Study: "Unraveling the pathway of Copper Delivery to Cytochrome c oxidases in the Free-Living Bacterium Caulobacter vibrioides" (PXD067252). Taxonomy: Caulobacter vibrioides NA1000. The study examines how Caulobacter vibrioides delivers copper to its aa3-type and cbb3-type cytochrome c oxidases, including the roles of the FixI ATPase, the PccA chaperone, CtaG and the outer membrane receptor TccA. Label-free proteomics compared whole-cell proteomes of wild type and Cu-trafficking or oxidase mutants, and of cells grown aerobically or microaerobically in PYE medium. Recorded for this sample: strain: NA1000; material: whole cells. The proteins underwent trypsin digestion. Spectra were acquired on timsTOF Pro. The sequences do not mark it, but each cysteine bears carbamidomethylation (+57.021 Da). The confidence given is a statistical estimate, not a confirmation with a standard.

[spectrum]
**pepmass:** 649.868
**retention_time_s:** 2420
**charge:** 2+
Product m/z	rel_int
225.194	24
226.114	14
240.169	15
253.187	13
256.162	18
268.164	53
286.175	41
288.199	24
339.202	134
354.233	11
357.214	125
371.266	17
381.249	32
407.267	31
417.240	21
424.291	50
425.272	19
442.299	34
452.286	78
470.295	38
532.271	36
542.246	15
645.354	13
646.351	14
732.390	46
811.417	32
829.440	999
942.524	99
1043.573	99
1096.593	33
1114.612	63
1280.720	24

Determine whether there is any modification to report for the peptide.
Nope.

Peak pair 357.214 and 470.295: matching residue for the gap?
The step is 113.081; leucine or isoleucine (L/I) has residue mass 113.084 and matches it.

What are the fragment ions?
{"b3": 256.162, "internal LAT-H2O": 268.164, "internal LAT": 286.175, "y2": 288.199, "b4-H2O": 339.202, "b4": 357.214, "y3": 417.240, "a5": 442.299, "b5-H2O": 452.286, "b5": 470.295, "y4": 532.271, "internal PSLDE": 542.246, "y5": 645.354, "y6": 732.390, "y7-H2O": 811.417, "y7": 829.440, "y8": 942.524, "y9": 1043.573, "y10-H2O": 1096.593, "y10": 1114.612}

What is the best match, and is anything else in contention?
- ALATLPSLDELR, probability 99%